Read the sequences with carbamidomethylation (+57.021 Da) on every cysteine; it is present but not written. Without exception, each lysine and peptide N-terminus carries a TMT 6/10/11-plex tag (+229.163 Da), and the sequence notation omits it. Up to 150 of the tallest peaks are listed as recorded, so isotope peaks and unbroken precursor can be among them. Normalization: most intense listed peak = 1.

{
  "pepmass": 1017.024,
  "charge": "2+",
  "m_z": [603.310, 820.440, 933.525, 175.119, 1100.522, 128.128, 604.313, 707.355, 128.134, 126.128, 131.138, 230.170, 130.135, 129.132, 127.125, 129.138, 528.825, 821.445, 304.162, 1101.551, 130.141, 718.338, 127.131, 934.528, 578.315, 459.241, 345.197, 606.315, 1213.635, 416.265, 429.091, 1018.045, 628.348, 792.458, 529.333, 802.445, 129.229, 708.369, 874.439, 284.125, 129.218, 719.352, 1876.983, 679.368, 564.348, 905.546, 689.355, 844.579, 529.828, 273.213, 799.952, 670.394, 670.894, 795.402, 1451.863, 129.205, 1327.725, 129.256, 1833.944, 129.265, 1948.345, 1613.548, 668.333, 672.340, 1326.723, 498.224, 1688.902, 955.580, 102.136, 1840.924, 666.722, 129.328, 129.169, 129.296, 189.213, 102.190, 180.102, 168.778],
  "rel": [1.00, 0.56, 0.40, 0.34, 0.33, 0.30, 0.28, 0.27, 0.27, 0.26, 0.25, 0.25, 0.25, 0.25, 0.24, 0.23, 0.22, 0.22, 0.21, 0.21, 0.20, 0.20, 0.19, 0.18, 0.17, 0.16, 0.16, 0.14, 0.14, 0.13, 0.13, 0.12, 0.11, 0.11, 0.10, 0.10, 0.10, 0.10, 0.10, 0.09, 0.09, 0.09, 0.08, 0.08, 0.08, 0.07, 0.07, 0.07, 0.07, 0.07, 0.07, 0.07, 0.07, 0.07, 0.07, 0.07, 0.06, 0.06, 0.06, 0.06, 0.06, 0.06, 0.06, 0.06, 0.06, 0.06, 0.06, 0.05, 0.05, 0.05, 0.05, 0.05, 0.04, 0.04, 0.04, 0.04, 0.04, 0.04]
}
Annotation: 175.119 y1, 304.162 y2, 603.310 y5, 718.338 y6, 1100.522 y10, 345.197 b1, 459.241 b2, 606.315 b3, 707.355 b4, 820.440 b5, 933.525 b6, 1840.924 b15-H2O, 578.315 a3, 284.125 int PEG, 498.224 int PEGVN(+0.98), 230.170 intact tag, 126.128 reporter, 127.125 reporter, 127.131 reporter, 128.128 reporter, 128.134 reporter, 129.132 reporter, 129.138 reporter, 130.135 reporter, 130.141 reporter, 131.138 reporter, 604.313 y5 M+1, 821.445 b5 M+1, 934.528 b6 M+1
Interpretation: DNFTLIPEGVN(+0.98)GIEER - 0.99
Calculated mass: 2032.0316 Da
Backbone bonds with an ion: 10 of 15
Protein match: Dihydropyrimidinase-related protein 1 (Crmp1, Q62950)
Position in protein: 346-361
Protein's organism: Rattus norvegicus
Neutral mass: 2032.033 Da
Order taken from the database: P7-V10, G12-E14

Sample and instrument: The sample analysed here came from Rattus norvegicus. Experimental condition: strain: INS-1E; material: cell lysate; medium: Krebs-Ringer bicarbonate HEPES buffer; multiplexed conditions: high glucose 16.7 mM and low glucose 2.5 mM at 5, 30 and 60 min. Protein cleavage by trypsin. Measurements were performed with LTQ Orbitrap Elite as the instrument.